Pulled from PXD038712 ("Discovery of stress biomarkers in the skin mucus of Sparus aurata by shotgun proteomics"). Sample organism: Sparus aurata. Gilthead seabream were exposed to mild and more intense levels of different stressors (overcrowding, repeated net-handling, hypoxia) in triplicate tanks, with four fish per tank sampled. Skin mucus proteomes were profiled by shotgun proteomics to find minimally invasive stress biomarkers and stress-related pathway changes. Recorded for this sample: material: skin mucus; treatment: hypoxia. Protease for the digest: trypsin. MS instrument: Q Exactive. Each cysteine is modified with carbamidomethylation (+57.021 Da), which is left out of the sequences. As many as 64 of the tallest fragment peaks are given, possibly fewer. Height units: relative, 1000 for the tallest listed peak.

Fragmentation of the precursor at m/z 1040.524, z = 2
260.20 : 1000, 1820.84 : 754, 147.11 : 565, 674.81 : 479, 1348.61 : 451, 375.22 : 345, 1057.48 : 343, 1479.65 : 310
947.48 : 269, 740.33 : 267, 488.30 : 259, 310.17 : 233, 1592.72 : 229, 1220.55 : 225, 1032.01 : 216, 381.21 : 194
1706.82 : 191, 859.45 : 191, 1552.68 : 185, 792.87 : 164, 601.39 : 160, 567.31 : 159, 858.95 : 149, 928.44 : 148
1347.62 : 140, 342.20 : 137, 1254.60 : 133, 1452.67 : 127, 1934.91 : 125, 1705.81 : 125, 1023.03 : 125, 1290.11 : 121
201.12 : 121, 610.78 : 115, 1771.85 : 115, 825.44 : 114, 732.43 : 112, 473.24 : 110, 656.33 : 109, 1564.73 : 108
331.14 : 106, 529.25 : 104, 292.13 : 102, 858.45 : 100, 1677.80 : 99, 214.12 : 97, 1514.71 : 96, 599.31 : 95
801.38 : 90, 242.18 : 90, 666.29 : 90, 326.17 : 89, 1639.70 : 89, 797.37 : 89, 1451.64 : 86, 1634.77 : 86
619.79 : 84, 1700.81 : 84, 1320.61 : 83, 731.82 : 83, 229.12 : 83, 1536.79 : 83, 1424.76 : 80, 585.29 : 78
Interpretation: ADLERQSQEYQMLLDIK (99%)
Modifications: none | Matched intensity: 68% | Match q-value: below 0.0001 | Protein match: Keratin, type I cytoskeletal 13-like (LOC115575999, A0A671WEC4) | Species: Sparus aurata | Order not shown by the fragments: A1-D2, L3-R5, Q6-Q8
Peaks accounted for:
y(1) 147.11
internal DL-CO 201.12
internal DL 229.12
y(2)-H2O 242.18
y(2) 260.20
internal YQ 292.13
internal LLD 342.20
y(3) 375.22
internal MLLD 473.24
y(4) 488.30
b(9)++ 529.25
b(5) 585.29
y(5) 601.39
b(10)++ 610.78
b(11)-NH3++ 666.29
b(11)++ 674.81
b(12)-NH3++ 731.82
y(6) 732.43
b(12)++ 740.33
b(8) 928.44
y(15)++ 947.48
parent-NH3++ 1032.01
b(9) 1057.48
b(10) 1220.55
a(11) 1320.61
b(11) 1348.61
a(12) 1451.64
b(12) 1479.65
a(13) 1564.73
b(13) 1592.72
b(14) 1705.81
b(14) 13C 1706.82
b(15) 1820.84